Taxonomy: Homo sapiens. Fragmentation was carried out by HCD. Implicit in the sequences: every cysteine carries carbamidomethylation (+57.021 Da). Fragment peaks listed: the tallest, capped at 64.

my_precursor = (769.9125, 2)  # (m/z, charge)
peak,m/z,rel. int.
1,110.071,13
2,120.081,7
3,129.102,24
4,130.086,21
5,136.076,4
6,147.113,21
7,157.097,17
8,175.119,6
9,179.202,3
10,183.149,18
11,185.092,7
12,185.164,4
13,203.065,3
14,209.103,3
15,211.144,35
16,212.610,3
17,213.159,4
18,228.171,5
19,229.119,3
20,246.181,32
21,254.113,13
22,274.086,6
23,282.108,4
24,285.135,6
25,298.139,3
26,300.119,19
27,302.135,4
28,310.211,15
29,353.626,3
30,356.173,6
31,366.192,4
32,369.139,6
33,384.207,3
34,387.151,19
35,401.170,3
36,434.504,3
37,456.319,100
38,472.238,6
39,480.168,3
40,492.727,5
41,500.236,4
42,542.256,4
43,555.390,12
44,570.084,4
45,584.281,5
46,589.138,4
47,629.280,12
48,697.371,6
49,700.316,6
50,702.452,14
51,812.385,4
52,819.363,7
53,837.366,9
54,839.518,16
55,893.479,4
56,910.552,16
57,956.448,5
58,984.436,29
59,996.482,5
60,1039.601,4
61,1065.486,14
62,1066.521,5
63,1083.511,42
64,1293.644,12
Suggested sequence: SPSDLEAHFVPLVK [0.98]
Molecular formula: C71H111N17O21; Calculated mass: 1537.8140 Da; Mass error: -2.3 ppm; Cleavages seen: 10 of 13; Source protein: Serine/threonine-protein phosphatase 2A 65 kDa regulatory subunit A alpha isoform (PPP2R1A, P30153); Protein positions: 120-133; Measured neutral mass: 1537.810 Da
Fragment assignments: 110.071 imm(H), 120.081 imm(F), 129.102 y1-H2O, 130.086 y1-NH3, 147.113 y1, 157.097 a2, 183.149 int. PL-CO, 185.092 b2, 185.164 int. LV-CO, 203.065 int. SD, 209.103 int. AH, 211.144 int. PL, 213.159 int. LV, 228.171 y2-H2O, 229.119 int. DL, 246.181 y2, 254.113 b3-H2O, 282.108 int. PSD-H2O, 285.135 int. HF, 300.119 int. PSD, 310.211 int. VPL, 356.173 int. AHF, 369.139 b4-H2O, 384.207 int. HFV, 387.151 b4, 456.319 y4, 472.238 a5, 492.727 b9^2+, 500.236 b5, 542.256 b10^2+, 555.390 y5, 629.280 b6, 700.316 b7, 702.452 y6, 819.363 b8-H2O, 837.366 b8, 839.518 y7, 910.552 y8, 956.448 a9, 984.436 b9, 1039.601 y9, 1065.486 b10-H2O, 1083.511 b10, 1293.644 b12